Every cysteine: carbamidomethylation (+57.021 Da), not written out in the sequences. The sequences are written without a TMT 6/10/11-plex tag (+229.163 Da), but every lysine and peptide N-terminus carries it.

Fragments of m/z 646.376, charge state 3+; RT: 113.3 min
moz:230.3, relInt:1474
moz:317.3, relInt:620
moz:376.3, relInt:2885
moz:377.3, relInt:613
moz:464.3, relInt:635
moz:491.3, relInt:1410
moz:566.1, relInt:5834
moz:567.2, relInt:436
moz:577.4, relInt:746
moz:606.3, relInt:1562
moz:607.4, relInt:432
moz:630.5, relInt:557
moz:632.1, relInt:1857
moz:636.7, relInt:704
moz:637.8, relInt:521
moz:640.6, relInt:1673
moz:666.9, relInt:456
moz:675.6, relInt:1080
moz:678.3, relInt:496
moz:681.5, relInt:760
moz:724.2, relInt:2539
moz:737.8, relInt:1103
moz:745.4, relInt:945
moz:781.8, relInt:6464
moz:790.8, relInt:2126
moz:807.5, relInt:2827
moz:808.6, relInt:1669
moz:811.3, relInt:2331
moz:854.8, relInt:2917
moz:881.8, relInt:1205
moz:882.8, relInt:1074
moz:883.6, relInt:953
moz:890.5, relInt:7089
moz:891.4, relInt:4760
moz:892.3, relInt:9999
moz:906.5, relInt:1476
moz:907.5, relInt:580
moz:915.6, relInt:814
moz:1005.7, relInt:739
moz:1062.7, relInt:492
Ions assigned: {"376.3": "y1", "491.3": "y2", "606.3": "y3", "566.1": "y8^2+", "630.5": "y9^2+", "737.8": "y11^2+", "811.3": "y12^2+", "317.3": "b1", "464.3": "b2", "577.4": "b3", "678.3": "b4", "807.5": "b5", "906.5": "b6", "1005.7": "b7", "1062.7": "b8", "724.2": "b11^2+", "781.8": "b12^2+", "745.4": "y4-17", "915.6": "y6-17", "640.6": "prec-18^3+", "377.3": "y1 iso1", "607.4": "y3 iso1", "808.6": "b5 iso1", "907.5": "b6 iso1"}
Putative peptide: SFLTEVVGIRDDK [firm]
Theoretical neutral mass: 1936.1035 Da; Intensity explained: 51%; Backbone bonds with an ion: 11 of 12; Source protein: ornithine carbamoyltransferase (PAPYR_676, M4QW99); Residues: 128-140; Protein's organism: Paratrimastix pyriformis; Neutral mass: 1936.106 Da; Peptide ends: one end was not made by the enzyme; Stretches of unproven order: I9-R10

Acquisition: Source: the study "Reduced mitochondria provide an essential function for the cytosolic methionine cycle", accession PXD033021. The biological material was derived from Paratrimastix pyriformis. The sample: material: cells; tmt channels: differential centrifugation subcellular fractions (LOPIT). Digestion protease: trypsin. Instrument = Orbitrap Fusion; fragmentation = CID. Fragment m/z values are accurate only to about 0.5.